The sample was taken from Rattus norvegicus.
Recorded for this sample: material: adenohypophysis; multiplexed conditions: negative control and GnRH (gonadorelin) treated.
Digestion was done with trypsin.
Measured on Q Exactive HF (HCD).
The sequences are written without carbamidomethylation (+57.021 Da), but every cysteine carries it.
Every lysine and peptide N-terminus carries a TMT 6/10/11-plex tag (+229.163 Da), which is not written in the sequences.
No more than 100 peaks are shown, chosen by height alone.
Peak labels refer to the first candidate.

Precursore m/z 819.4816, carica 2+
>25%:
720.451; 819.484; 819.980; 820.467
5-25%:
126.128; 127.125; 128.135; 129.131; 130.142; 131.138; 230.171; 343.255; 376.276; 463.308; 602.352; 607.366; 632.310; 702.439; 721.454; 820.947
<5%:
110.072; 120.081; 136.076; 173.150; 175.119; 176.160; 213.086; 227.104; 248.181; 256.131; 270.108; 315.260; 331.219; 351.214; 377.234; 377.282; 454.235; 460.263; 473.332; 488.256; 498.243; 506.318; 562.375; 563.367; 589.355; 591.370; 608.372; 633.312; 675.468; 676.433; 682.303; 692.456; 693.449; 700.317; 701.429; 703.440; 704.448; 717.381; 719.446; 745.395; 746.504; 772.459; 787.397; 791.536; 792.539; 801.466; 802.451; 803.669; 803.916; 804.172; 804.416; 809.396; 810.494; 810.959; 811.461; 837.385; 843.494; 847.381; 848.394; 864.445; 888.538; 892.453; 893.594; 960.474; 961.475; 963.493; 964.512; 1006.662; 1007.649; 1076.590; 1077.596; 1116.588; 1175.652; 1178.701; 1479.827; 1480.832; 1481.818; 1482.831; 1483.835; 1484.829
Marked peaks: 819.484 is precursor++, 819.980 is precursor++ isotope, 130.142 is reporter, 230.171 is cleaved tag, 127.125 is reporter, 131.138 is reporter, 126.128 is reporter, 129.131 is reporter, 128.135 is reporter, 376.276 is y1, 632.310 is b4, 463.308 is y2, 120.081 is Imm-F, 562.375 is y3, 963.493 is b7, 1006.662 is y7, 1076.590 is b8, 810.959 is precursor-NH3++, 633.312 is b4 isotope, 745.395 is b5, 811.461 is precursor-NH3++ isotope, 460.263 is b2, 1175.652 is b9, 892.453 is b6, 675.468 is y4, 1077.596 is b8 isotope, 331.219 is b1, 746.504 is y5, 1178.701 is y9, 377.282 is y1 isotope
First choice: TEGDIFAIVSK (prob. 99%)
Chemical formula: C69[13C]8H126N14[15N]2O22
Monoisotopic mass: 1636.9442 Da
Explained intensity: 54%
Backbone bonds with an ion: 9 of 10
Organism: Rattus norvegicus
Measured neutral mass: 1636.949 Da